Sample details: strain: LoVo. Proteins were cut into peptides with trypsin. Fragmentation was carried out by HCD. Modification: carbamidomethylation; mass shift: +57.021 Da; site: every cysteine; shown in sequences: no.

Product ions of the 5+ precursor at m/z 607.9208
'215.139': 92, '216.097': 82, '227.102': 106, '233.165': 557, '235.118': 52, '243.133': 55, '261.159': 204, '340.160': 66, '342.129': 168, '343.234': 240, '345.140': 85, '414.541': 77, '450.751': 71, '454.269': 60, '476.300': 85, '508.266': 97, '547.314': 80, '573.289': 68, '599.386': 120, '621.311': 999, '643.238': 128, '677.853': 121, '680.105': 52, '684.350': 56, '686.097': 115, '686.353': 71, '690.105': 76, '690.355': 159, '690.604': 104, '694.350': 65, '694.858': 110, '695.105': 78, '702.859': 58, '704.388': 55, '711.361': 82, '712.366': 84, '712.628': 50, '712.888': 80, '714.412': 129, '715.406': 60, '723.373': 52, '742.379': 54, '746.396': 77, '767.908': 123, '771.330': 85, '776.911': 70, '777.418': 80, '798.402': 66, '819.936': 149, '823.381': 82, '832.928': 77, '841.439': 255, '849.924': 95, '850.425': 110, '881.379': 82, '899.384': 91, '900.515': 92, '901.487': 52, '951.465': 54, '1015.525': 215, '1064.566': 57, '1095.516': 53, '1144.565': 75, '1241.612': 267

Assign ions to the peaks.
* 621.311 = y10^2
* 1241.612 = y10
* 841.439 = b14^2
* 343.234 = y3
* 1015.525 = y8
* 342.129 = internal PED
* 714.412 = y6
* 643.238 = internal PEDWD
* 767.908 = b13-H2O^2
* 677.853 = y11^2
* 599.386 = y5
* 850.425 = y14^2+i
* 227.102 = internal PE
* 508.266 = y8^2
* 849.924 = y14^2
* 215.139 = internal LE-CO
* 771.330 = internal PEDWDK
* 345.140 = internal SQE
* 476.300 = internal IKPH
* 216.097 = internal SQ
* 547.314 = b9^2
* 777.418 = b13^2+i
* 712.888 = b12^2
* 832.928 = b14-NH3^2
* 414.541 = y10^3
* 1144.565 = y9
* 450.751 = y7^2
* 776.911 = b13^2
* 454.269 = y4-NH3
* 243.133 = internal LE
* 742.379 = y12^2
* 235.118 = internal PH

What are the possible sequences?
(+43.01)-FLEGKIKPHLMSQELPEDWDKQPVK (confidence 0.98)